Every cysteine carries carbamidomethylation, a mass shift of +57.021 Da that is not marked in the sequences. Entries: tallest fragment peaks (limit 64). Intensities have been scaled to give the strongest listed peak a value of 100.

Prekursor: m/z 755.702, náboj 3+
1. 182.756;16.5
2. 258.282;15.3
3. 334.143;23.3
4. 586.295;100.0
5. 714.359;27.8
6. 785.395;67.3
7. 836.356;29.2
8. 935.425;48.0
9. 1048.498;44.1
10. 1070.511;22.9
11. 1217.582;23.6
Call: M[Oxidation]IVDM[Oxidation]VDVIFADVAQPDQAR
Chance of being right: 0.90
Formula: C97H157N25O33S2; Calculated monoisotopic mass: 2264.0817 Da; Explained intensity: 92%; Cleavages seen: 7 of 19; Precursor neutral mass: 2264.084 Da
Assignments:
1. 182.756;16.5 <?>
2. 258.282;15.3 <?>
3. 334.143;23.3 <int. FAD>
4. 586.295;100.0 <y5>
5. 714.359;27.8 <y6>
6. 785.395;67.3 <y7>
7. 836.356;29.2 <b7>
8. 935.425;48.0 <b8>
9. 1048.498;44.1 <b9>
10. 1070.511;22.9 <y10>
11. 1217.582;23.6 <y11>

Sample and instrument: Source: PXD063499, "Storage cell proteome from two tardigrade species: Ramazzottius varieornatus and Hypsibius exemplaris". Species in the dataset: Ramazzottius varieornatus and Hypsibius exemplaris. Storage cells from 100 starved adults per replicate isolated in HBSS, filtered (35 µm), processed with iST kit (lysis, trypsin digestion); nanoLC C18 120 min gradient, Orbitrap Exploris 480 with FAIMS (CV -45/-60), DDA HCD. Experimental condition: material: storage cells; treatment: starved 48 h. The peptides result from digestion with trypsin. MS instrument: Orbitrap Exploris 480 | fragmentation: HCD.